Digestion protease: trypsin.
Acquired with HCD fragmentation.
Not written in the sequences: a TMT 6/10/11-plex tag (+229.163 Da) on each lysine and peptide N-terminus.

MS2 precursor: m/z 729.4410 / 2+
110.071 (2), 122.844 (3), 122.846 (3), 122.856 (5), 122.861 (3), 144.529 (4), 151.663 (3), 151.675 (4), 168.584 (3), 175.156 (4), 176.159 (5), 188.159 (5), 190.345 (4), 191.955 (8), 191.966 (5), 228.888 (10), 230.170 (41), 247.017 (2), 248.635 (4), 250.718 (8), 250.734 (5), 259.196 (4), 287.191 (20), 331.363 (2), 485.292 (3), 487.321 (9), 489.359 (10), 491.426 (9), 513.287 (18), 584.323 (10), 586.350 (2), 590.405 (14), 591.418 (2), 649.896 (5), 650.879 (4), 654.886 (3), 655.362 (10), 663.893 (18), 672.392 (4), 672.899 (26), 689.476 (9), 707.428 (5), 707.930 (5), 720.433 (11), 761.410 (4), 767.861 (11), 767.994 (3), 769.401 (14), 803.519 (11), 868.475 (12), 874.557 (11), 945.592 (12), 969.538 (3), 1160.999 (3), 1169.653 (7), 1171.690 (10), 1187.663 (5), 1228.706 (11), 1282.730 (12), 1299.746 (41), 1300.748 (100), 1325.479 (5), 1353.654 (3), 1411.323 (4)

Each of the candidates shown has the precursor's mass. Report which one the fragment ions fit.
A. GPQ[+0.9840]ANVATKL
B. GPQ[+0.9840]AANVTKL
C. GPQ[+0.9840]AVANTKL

The answer is B, GPQ[+0.9840]AANVTKL. Counting the matched b and y ions gives 12 for A, 15 for B and 12 for C.

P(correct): 98%
Fragment matches:
230.170	whole tag
259.196	a1
287.191	b1
485.292	a3
489.359	y2
513.287	b3
584.323	b4
586.350	y9++
590.405	y3
654.886	b9-H2O++
655.362	b5
663.893	b9++
689.476	y4
720.433	p-H2O++
769.401	b6
803.519	y5
868.475	b7
874.557	y6
945.592	y7
1171.690	y9